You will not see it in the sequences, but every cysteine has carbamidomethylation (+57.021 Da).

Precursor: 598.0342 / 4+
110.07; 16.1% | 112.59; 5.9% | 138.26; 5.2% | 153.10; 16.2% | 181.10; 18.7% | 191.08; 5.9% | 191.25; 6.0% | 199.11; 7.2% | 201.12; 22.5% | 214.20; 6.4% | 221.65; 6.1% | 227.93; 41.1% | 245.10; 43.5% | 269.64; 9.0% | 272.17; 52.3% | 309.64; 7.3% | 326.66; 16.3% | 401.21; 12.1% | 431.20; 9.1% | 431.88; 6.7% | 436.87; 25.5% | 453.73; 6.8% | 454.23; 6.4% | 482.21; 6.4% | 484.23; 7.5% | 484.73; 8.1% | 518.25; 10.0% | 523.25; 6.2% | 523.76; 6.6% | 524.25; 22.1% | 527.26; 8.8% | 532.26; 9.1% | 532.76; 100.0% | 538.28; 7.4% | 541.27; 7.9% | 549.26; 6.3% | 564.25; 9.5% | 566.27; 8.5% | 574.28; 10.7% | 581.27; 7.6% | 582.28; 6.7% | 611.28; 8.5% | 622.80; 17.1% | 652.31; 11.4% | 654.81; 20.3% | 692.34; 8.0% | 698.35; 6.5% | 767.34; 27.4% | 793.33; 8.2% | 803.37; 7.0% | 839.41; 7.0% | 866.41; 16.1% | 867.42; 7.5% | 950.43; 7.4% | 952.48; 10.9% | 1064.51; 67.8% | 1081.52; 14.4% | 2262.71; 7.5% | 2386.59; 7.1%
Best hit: EVDHTKELEPM(+15.99)PTVDNHEPR (confidence 99%)
Theoretical neutral mass: 2388.1016 Da; Precursor mass error: +2.6 ppm; Matched intensity: 70%; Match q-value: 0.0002; Measured neutral mass: 2388.108 Da; Residues the ladder does not order: E1-L8, P10-M11, P19-R20
Peak annotations:
  272.17 y2+
  401.21 y3+
  538.28 y4+
  269.64 y4++
  652.31 y5+
  326.66 y5++
  767.34 y6+
  866.41 y7+
  484.23 y8++
  1064.51 y9+
  532.76 y9++
  654.81 y11++
  436.87 y11+++
  952.48 b8+
  1081.52 b9+
  541.27 b9++
  950.43 y8-NH3+
  523.76 y9-H2O++
  524.25 y9-NH3++
  622.80 y11-CH4SO++
  692.34 b6-H2O+
  532.26 b9-H2O++
  581.27 b10-NH3++
  803.37 b14-NH3++
  201.12 a2+
  181.10 int. PT-H2O
  199.11 int. PT
  245.10 int. PM(+15.99)
  110.07 imm. H

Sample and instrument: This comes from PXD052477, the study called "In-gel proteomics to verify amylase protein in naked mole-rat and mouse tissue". Organisms in this study: Mus musculus and Heterocephalus glaber. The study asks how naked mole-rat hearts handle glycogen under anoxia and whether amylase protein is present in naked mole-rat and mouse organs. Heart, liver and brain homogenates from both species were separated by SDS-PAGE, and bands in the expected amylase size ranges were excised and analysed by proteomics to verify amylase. Sample conditions: extract: in-gel tryptic digest. Digest: trypsin. Spectra were acquired by HCD fragmentation; the instrument was Orbitrap Exploris 480.